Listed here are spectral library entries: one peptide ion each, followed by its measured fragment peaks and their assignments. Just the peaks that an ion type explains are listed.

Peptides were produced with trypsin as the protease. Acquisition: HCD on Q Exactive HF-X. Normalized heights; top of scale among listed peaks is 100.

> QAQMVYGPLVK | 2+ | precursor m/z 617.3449
101.073 | 33 a1; 129.104 | 36 y1-H2O; 130.088 | 20 y1-NH3; 136.077 | 41 imm Y; 147.115 | 43 y1; 155.083 | 23 GP internal; 172.110 | 25 a2; 182.095 | 27 b2-H2O; 183.079 | 14 b2-NH3; 185.167 | 22 LV-CO internal
200.106 | 27 b2; 213.163 | 32 LV internal; 246.185 | 24 y2; 311.139 | 100 b3-NH3; 328.165 | 20 b3; 442.181 | 27 b4-NH3; 456.324 | 20 y4; 513.345 | 47 y5; 608.339 | 55 precursor-H2O 2+; 676.411 | 89 y6
775.485 | 42 y7; 906.523 | 40 y8; 970.497 | 12 b9-H2O; 1017.563 | 11 y9-NH3; 1034.583 | 25 y9
Posterior probability: 0.99

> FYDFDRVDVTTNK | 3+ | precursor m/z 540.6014
120.082 | 100 imm F; 129.104 | 28 y1-H2O; 130.088 | 9 y1-NH3; 136.077 | 47 imm Y; 147.115 | 16 y1; 173.094 | 4 y3-NH3 2+; 244.133 | 6 y2-NH3; 261.159 | 11 y2; 283.147 | 42 a2; 311.142 | 4 b2
362.207 | 5 y3; 463.257 | 5 y4; 562.324 | 4 y5; 597.818 | 12 y10 2+; 646.819 | 6 y11-NH3 2+; 655.331 | 42 y11 2+; 736.863 | 17 y12 2+
Posterior probability: 0.99